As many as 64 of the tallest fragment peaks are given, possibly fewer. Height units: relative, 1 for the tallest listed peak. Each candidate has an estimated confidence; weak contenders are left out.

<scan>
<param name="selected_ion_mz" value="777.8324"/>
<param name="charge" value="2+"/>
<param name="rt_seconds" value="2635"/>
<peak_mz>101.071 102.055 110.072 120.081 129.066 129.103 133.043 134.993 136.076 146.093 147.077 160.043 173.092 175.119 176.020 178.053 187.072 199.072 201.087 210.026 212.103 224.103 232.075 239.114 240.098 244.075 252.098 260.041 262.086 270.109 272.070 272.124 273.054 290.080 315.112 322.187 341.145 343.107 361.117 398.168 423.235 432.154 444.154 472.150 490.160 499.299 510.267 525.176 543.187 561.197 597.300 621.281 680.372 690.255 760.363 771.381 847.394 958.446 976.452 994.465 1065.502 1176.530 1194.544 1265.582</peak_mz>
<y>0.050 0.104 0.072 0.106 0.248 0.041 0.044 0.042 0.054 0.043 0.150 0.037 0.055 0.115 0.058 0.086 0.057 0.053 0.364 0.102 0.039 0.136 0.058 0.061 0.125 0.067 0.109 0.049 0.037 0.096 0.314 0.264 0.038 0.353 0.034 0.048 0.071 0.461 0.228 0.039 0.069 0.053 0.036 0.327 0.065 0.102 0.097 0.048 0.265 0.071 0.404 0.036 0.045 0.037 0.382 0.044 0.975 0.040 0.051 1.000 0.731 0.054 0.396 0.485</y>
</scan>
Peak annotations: 994.465 [y8+]; 847.394 [y7+]; 1065.502 [y9+]; 1265.582 [y11+]; 343.107 [b3-H2O+]; 597.300 [y5+]; 1194.544 [y10+]; 760.363 [y6+]; 201.087 [int AE]; 290.080 [b2+]; 472.150 [b4-H2O+]; 272.070 [b2-H2O+]; 543.187 [b5-H2O+]; 272.124 [int AEA]; 361.117 [b3+]; 175.119 [y1+]; 120.081 [imm(F)]; 102.055 [a1+]; 510.267 [y4+]; 561.197 [b5+]; 423.235 [y3+]; 490.160 [b4+]; 232.075 [int C(cam)A]; 173.092 [int AE-CO]; 1176.530 [y10-H2O+]; 136.076 [imm(Y)]; 432.154 [int C(cam)AEA]; 976.452 [y8-H2O+]; 322.187 [y2+]; 133.043 [imm(C(cam))]; 690.255 [b6-H2O+]; 262.086 [a2+]
Best hit: EC(cam)AEAFSYSSTFR (prob. 0.99)
PTMs: carbamidomethylation on C2
Precursor error: +2.9 ppm
Bond coverage: 11 of 12
Species: Homo sapiens
Measured neutral mass: 1553.650 Da
Order not fixed by the main ion series: E1-C2

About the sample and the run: This one is from Homo sapiens. Recorded for this sample: strain: U2OS; material: cells; method: Q Exactive HF; fraction: F2. The protease here was trypsin. The peptide ions were fragmented by HCD.